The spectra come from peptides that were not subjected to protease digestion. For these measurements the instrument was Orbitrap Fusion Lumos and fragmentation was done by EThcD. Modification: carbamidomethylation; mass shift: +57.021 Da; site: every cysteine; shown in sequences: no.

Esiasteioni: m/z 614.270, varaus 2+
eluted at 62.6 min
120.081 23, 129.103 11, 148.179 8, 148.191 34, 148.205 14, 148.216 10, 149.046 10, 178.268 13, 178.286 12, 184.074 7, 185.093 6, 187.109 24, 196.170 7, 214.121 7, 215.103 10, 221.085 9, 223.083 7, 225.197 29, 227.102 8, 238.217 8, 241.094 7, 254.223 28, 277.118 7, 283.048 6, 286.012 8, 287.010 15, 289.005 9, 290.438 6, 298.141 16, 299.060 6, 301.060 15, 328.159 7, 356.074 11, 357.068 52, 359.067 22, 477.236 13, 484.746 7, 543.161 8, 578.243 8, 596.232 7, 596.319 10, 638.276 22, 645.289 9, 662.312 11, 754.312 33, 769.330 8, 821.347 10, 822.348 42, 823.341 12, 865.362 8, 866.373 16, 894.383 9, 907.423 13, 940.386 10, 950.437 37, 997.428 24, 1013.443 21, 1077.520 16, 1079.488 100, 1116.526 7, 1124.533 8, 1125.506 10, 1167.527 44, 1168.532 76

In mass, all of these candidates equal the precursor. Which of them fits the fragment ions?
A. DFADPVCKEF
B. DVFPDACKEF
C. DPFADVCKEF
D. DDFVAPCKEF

The answer is B, DVFPDACKEF. Matched b, y, c and z ion counts: 5 for A, 11 for B, 5 for C and 5 for D.

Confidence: 99%
Labelled peaks: {"imm. F": 120.081, "a2+": 187.109, "b2+": 215.103, "y2-H2O+": 277.118, "z5+": 638.276, "b6+": 645.289, "c6+": 662.312, "z6+H+": 754.312, "y6+": 769.330, "c7+": 822.348, "y7+": 866.373, "c8+": 950.437, "z8+": 997.428, "y8+": 1013.443, "c9+": 1079.488}